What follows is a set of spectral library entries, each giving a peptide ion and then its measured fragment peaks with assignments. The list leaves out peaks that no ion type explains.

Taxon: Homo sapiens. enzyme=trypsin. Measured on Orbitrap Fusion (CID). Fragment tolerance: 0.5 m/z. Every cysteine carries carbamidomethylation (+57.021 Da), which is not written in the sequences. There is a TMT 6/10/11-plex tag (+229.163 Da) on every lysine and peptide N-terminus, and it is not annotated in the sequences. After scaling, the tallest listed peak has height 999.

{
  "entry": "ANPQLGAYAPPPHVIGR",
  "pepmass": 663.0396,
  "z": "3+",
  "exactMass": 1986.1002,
  "mz": [339.85,377.38,405.93,437.01,441.40,472.56,522.98,558.16,640.28,753.31,775.42,872.49,878.90,881.45,882.44,943.46,1115.58,1116.54],
  "intensity": [49,125,518,714,728,155,999,134,142,111,112,879,107,298,217,134,280,233],
  "annotation": ["y6 2+","b5 2+","b6 2+","y8 2+","b7 2+","y9 2+","b8 2+","b9 2+","b4","b5","y7","y8","b15 2+","b7","b7 iso1","y9","b9","b9 iso1"]
}
Match probability: 0.99

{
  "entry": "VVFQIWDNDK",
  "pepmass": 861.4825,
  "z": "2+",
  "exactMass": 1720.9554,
  "mz": [329.11,376.25,428.27,575.30,605.27,703.30,788.42,816.56,852.58,906.40,1019.52,1117.60,1147.48,1294.65,1346.63,1347.64,1393.74],
  "intensity": [213,999,241,205,462,490,191,551,826,473,430,732,239,250,904,288,538],
  "annotation": ["b1","y1","b2","b3","y3","y4-NH3 or b4","a5","b5","precursor-H2O 2+","y5","y6","b7","y7","y8","b9","b9 iso1","y9"]
}
Match probability: 0.99